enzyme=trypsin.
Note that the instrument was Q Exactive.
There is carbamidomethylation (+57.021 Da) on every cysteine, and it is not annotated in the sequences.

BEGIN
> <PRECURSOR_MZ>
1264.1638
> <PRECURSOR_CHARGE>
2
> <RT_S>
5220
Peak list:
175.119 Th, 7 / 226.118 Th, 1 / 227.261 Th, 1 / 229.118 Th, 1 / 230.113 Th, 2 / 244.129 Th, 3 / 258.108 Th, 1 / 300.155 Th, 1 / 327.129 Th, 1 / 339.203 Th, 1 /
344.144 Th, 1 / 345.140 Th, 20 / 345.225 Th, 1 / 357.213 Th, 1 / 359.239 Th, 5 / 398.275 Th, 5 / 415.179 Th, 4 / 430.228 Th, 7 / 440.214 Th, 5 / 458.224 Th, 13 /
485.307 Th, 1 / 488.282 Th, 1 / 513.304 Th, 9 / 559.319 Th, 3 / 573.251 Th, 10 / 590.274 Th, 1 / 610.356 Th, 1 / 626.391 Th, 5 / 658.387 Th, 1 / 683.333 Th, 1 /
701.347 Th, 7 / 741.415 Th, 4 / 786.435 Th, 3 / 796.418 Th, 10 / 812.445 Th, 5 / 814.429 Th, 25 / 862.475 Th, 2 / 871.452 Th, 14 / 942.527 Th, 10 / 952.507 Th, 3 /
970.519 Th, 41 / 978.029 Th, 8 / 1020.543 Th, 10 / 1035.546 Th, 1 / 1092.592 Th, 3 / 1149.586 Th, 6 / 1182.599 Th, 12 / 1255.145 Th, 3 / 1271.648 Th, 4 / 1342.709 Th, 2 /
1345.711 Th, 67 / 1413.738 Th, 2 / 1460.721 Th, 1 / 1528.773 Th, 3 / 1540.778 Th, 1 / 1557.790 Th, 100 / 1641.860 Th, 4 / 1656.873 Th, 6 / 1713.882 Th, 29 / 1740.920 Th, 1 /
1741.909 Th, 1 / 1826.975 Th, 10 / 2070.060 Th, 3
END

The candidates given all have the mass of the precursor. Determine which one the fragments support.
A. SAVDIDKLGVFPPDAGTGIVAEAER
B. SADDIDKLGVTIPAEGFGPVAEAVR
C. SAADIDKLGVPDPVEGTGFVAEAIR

Choice C, SAADIDKLGVPDPVEGTGFVAEAIR.

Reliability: 0.90
Annotated peaks: 1557.79 y15, 1345.71 y13, 970.52 b10, 1713.88 y17, 814.43 b8, 345.14 b4, 871.45 b9, 458.22 b5, 1182.60 b12, 1826.98 y18, 1020.54 y10, 796.42 b8-H2O, 942.53 a10, 573.25 b6, 978.03 y19++, 175.12 y1, 430.23 a5, 701.35 b7, 1149.59 y11, 398.28 internal KLGV, 440.21 b5-H2O, 359.24 y3, 415.18 internal ADID, 559.32 y5, 952.51 b10-H2O, 244.13 internal DK, 1255.15 precursor-H2O++, 786.44 a8, 230.11 b3, 862.48 y8, 327.13 b4-H2O, 357.21 internal IDK, 658.39 y6, 344.14 internal DID, 229.12 internal DI, 300.16 internal ADI, 488.28 y4, 258.11 internal AAD, 683.33 b7-H2O, 1035.55 y20++